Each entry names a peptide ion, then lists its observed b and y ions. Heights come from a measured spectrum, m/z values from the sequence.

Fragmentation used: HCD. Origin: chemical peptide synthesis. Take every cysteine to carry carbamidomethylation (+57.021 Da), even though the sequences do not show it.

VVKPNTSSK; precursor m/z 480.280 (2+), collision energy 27
147.1128 14 y1
199.1441 19 b2
234.1448 3 y2
381.2112 63 y7 2+
430.7455 17 y8 2+
536.2675 3 y5
633.3203 100 y6
726.4145 2 b7
761.4152 57 y7
860.4836 6 y8

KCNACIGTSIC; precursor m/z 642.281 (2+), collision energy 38
179.0485 100 y1
289.1329 3 b2
292.1326 14 y2
317.6254 3 b5 2+
379.1646 1 y3
403.1758 2 b3
474.2129 6 b4
634.2436 17 b5
747.3276 9 b6
804.3491 3 b7
905.3968 1 b8
992.4288 3 b9

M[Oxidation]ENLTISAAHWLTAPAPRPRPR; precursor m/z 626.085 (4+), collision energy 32
175.1190 11 y1
272.1717 8 y2
277.0853 34 b2
389.7434 2 y6 2+
391.1282 28 b3
473.7883 7 y8 2+
504.2122 8 b4
509.3069 10 y9 2+
518.9637 29 y13 3+
542.6427 7 y14 3+
542.7582 2 b10 2+
559.8307 36 y10 2+
566.3217 15 y15 3+
595.3324 67 y16 3+
605.2599 2 b5
616.3727 75 y11 2+
633.0271 47 y17 3+
666.7097 71 y18 3+
704.4044 32 y19 3+
709.4124 100 y12 2+
742.4186 26 y20 3+
777.9418 43 y13 2+
785.4329 10 y21 3+
813.4604 29 y14 2+
848.9789 18 y15 2+
892.4950 59 y16 2+
949.0370 20 y17 2+
999.5609 24 y18 2+

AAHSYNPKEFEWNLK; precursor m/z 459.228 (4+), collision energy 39
143.0815 3 b2
147.1128 100 y1
260.1969 74 y2
280.1404 63 b3
367.1725 37 b4
374.2398 70 y3
499.7382 12 b9 2+
530.2358 17 b5
547.2875 4 y8 2+
560.3191 49 y4
644.2787 62 b6
741.3315 6 b7
965.4727 6 y7

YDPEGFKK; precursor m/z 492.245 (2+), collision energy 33
147.1128 25 y1
275.2078 9 y2
279.0975 26 b2
353.2001 64 y6 2+
410.7136 5 y7 2+
422.2762 3 y3
479.2976 25 y4
608.3402 20 y5
705.3930 100 y6
820.4199 11 y7

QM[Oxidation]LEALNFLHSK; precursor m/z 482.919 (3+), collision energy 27
147.1128 6 y1
186.1055 2 y3 2+
234.1448 26 y2
242.6475 3 y4 2+
276.1013 10 b2
316.1818 21 y5 2+
371.2037 50 y3
373.2032 31 y6 2+
389.1853 4 b3
429.7452 20 y7 2+
465.2638 41 y8 2+
484.2878 61 y4
518.2279 15 b4
529.7851 34 y9 2+
586.3271 66 y10 2+
589.2650 64 b5
631.3562 80 y5
650.8214 3 b11 2+
659.8448 4 y11 2+
702.3491 14 b6
745.3992 100 y6
816.3920 9 b7
858.4832 12 y7
929.5203 15 y8
1058.5629 5 y9

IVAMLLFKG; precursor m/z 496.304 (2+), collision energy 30
204.1343 19 y2
213.1598 53 b2
284.1969 15 b3
351.2027 27 y3
415.2374 6 b4
464.2867 15 y4
528.3214 6 b5
577.3708 16 y5
708.4113 27 y6
779.4484 100 y7
878.5168 24 y8